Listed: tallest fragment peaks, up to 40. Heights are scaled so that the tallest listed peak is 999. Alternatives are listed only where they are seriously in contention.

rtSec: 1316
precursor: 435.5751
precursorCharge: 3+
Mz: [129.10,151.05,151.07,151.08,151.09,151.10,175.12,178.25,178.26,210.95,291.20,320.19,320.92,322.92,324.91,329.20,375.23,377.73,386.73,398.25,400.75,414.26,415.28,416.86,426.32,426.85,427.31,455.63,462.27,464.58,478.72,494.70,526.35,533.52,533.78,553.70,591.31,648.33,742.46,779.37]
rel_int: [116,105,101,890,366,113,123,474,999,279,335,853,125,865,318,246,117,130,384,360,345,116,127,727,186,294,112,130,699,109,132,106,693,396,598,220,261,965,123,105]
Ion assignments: 175.12: y1+; 375.23: y3+; 462.27: y4+; 591.31: y5+; 648.33: y6+; 779.37: y7+; 398.25: b3+; 526.35: b4+; 329.20: b5++; 320.19: b5-H2O++
Proposed peptide: RLQKMGESSLR
Assignment confidence: 99%
Bond coverage: 7 of 10
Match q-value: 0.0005
Protein: SWI/SNF-related matrix-associated actin-dependent regulator of chromatin subfamily A member 1 (SMARCA1, P28370)
Organism: Homo sapiens
Observed mass: 1303.703 Da
Stretches of unproven order: R1-Q3, S9-L10

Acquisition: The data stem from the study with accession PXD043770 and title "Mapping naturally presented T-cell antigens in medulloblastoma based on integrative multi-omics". The sample analysed here came from Homo sapiens. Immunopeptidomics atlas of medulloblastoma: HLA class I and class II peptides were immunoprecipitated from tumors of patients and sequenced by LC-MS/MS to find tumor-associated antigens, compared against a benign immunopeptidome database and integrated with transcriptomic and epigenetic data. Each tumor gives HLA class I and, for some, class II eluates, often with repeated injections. Recorded for this sample: material: brain tumor tissue; clinical group: medulloblastoma; extract: HLA class I immunoprecipitation (W6/32). Protease digestion: not performed. Instrument: Orbitrap Fusion Lumos; fragmentation: CID.